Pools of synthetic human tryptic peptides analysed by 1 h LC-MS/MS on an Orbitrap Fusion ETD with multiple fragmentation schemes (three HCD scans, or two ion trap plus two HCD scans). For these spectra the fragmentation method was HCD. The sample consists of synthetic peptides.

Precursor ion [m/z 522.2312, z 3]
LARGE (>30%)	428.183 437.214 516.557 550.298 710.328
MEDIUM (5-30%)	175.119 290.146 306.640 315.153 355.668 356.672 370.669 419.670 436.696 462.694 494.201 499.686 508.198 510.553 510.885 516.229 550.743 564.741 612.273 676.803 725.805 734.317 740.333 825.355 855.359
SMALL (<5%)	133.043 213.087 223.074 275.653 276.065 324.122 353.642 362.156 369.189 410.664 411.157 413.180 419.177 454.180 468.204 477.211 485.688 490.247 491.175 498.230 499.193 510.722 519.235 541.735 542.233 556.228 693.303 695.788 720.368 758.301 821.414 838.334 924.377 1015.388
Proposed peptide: PDRENQDC(+57.02)LFDR - 99%
Molecular formula: C63H97N21O24S | Precursor error: -1.2 ppm | Share of listed intensity explained: 83% | Neutral mass: 1563.672 Da | Order not shown by the fragments: none
Identified fragments:
516.56 → precursor-NH3+++
428.18 → b7++
437.21 → y3
550.30 → y4
710.33 → y5
516.23 → precursor-H2O+++
734.32 → y11++
508.20 → b8++
825.36 → y6
370.67 → b6++
419.67 → b7-NH3++
175.12 → y1
855.36 → b7
612.27 → b5
499.69 → b8-NH3++
290.15 → y2
355.67 → y5++
676.80 → y10++
306.64 → b5++
725.81 → y11-NH3++
740.33 → b6
564.74 → b9++
362.16 → b6-NH3++
1015.39 → b8
133.04 → imm C(cam)
695.79 → b11++
498.23 → b4
838.33 → b7-NH3
275.65 → y4++
468.20 → y7-H2O++
413.18 → y6++
419.18 → b7-H2O++
499.19 → b8-H2O++
213.09 → b2
276.07 → int(DC(+57.02))
556.23 → b9-NH3++
369.19 → b3
477.21 → y7++
693.30 → y5-NH3